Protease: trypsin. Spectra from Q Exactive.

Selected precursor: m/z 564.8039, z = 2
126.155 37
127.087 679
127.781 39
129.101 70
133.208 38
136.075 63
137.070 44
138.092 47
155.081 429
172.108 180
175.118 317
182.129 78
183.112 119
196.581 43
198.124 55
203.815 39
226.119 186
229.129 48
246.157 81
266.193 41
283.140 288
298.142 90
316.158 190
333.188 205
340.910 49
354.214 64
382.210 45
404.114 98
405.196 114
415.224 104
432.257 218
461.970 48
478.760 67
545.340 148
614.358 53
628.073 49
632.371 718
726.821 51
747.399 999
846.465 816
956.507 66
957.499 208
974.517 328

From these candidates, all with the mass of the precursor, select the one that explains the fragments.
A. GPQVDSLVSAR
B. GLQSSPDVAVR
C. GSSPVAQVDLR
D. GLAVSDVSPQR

Best fit: A
How many b and y ions match? 12 for A, 1 for B, 1 for C and 1 for D.

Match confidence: 0.99
Ions assigned: y1+ 175.118; y2+ 246.157; y3+ 333.188; y4+ 432.257; y5+ 545.340; y6+ 632.371; y7+ 747.399; y8+ 846.465; y9+ 974.517; b2+ 155.081; b3+ 283.140; b4+ 382.210; y2-NH3+ 229.129; y3-NH3+ 316.158; y4-NH3+ 415.224; y6-H2O+ 614.358; y9-H2O+ 956.507; y9-NH3+ 957.499; y9-H2O++ 478.760; b2-H2O+ 137.070; a2+ 127.087; a4+ 354.214; internal PQ-CO 198.124; internal PQ 226.119